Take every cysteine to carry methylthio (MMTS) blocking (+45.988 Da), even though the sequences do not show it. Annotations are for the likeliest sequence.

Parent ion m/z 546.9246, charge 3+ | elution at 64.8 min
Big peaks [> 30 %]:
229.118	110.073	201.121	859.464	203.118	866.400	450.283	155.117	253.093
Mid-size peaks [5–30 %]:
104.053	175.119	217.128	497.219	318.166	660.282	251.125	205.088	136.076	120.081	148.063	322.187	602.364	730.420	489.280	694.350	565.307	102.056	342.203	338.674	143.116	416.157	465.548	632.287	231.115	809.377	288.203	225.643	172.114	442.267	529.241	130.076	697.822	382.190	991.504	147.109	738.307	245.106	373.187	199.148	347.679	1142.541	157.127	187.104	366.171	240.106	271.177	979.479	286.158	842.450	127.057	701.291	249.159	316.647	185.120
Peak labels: 102.056 immonium E, 104.053 immonium M, 110.073 immonium H, 120.081 immonium F, 136.076 immonium Y, 217.128 y3-NH3^2, 225.643 y3^2, 240.106 b4-H2O^2, 338.674 y5-H2O^2, 347.679 y5^2, 382.190 b3, 416.157 HDY internal, 450.283 y3, 465.548 y11^3, 497.219 b4, 529.241 LHDY internal, 565.307 y4, 632.287 a5, 660.282 b5, 694.350 y5, 697.822 y11^2, 738.307 b12-NH3^2, 809.377 y6, 866.400 y7, 979.479 y8, 1142.541 y9
Top candidate: MLHDYIGDEDFRK
Certainty: 0.99
Alternatives: nothing close
Modifications: none | Formula: C72H107N19O23S | Precursor mass error: +0.7 ppm | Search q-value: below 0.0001 | Order not shown by the fragments: M1-L2, F11-K13

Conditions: Taxonomy: Gallus gallus. Recorded for this sample: strain: specific-pathogen-free White Leghorn; material: spleen; time: 4 days post-infection. Cleavage enzyme: trypsin. The data come from Q Exactive.